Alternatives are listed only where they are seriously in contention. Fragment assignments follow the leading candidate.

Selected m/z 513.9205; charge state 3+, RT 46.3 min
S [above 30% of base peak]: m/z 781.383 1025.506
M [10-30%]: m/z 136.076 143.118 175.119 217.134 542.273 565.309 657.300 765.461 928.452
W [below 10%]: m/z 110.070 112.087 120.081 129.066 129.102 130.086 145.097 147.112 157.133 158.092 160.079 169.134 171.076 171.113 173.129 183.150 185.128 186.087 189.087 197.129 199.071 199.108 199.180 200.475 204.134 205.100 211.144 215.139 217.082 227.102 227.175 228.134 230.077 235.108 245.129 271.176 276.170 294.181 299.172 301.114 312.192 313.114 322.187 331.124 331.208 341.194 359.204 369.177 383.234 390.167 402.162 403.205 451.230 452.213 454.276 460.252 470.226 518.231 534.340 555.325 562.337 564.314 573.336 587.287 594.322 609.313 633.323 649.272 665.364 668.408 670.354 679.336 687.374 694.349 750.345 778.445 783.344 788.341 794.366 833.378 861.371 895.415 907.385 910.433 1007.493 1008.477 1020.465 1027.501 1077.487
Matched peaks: 175.119 is y(1) | 565.309 is y(4) | 694.349 is y(5) | 781.383 is y(6) | 928.452 is y(7) | 1025.506 is y(8) | 217.082 is b(2) | 331.124 is b(3) | 402.162 is b(4) | 158.092 is y(1)-NH3 | 1007.493 is y(8)-H2O | 1008.477 is y(8)-NH3 | 199.071 is b(2)-H2O | 313.114 is b(3)-H2O | 189.087 is a(2) | 157.133 is AI-CO internal | 183.150 is IP-CO internal | 185.128 is AI internal | 186.087 is NA internal | 211.144 is IP internal | 217.134 is PF-CO internal | 230.077 is DN internal | 235.108 is FS internal | 245.129 is PF internal | 276.170 is FK internal | 299.172 is NAI internal | 301.114 is DNA internal | 112.087 is immonium R-NH3 | 120.081 is immonium F
Best hit: TDNAIPFSEFKDR [0.99]
Elemental formula: C68H102N18O23

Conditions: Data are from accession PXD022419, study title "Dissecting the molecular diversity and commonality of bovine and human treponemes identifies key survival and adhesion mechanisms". Sample details: organism: Treponema phagedenis; material: cell pellet. Proteolysis: trypsin. The instrument in this experiment was Q Exactive.